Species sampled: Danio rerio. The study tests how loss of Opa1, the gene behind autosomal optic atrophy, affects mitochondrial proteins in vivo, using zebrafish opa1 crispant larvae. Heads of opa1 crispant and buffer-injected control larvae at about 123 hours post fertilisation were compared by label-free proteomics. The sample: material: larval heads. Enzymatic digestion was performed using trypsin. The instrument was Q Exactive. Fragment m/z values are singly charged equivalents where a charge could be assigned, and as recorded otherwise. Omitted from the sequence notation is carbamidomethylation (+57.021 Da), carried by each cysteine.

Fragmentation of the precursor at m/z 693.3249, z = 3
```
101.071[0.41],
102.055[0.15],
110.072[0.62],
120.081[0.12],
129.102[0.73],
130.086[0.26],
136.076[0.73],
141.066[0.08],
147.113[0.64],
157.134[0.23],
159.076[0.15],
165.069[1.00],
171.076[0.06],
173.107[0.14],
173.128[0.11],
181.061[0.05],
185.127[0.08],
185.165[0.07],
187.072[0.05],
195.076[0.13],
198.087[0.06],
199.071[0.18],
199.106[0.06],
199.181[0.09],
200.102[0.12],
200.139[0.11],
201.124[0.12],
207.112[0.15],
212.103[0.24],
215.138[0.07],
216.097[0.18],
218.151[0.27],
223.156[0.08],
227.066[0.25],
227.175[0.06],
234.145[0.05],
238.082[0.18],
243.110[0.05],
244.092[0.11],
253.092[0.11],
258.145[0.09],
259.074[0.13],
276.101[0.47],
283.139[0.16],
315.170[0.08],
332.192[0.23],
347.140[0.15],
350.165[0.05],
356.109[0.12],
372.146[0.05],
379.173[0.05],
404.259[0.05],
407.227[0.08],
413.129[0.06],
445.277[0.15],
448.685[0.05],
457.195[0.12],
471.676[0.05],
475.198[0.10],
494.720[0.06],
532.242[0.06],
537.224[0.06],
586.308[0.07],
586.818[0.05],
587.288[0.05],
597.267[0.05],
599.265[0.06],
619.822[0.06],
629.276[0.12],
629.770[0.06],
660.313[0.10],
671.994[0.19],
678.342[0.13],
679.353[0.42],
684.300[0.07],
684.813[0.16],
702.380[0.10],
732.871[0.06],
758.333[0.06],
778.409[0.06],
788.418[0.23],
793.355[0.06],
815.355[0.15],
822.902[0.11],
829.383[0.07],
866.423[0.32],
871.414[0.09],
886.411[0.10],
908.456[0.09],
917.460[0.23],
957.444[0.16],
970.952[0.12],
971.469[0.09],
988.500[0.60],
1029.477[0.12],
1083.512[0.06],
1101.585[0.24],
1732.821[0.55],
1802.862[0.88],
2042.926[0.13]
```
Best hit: M[Oxidation]QASYQDHLAESQQLNAK
Match probability: 0.99
Not ruled out: none
Modifications: oxidation on M1
Chemical formula: C86H136N26O32S
Share of listed intensity explained: 59%
Cleavages seen: 12 of 17
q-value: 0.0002
Measured neutral mass: 2076.953 Da
Ion assignments:
- y16, 1802.862
- y1-H2O, 129.102
- Y immonium, 136.076
- y1, 147.113
- H immonium, 110.072
- y9, 988.500
- b2, 276.101
- Q immonium, 101.071
- y15 2+, 866.423
- y2, 218.151
- y1-NH3, 130.086
- y10, 1101.585
- b2-CH4SO, 212.103
- internal LA-CO, 157.134
- y3, 332.192
- y7, 788.418
- y8, 917.460
- parent-CH4SO 3+, 671.994
- internal SQ, 216.097
- b17-H2O 2+, 957.444
- b3-CH4SO, 283.139
- y4, 445.277
- internal AS, 159.076
- E immonium, 102.055
- b3, 347.140
- b2-NH3, 259.074
- internal QA, 200.102
- y2-NH3, 201.124
- y2-H2O, 200.139
- y14 2+, 822.902
- internal QD, 244.092
- internal DH, 253.092
- y9-NH3, 971.469
- y3-NH3, 315.170
- internal AS-H2O, 141.066
- internal LA, 185.127
- y13-NH3 2+, 732.871
- y11 2+, 619.822
- b9-NH3 2+, 537.224
- internal SQ-H2O, 198.087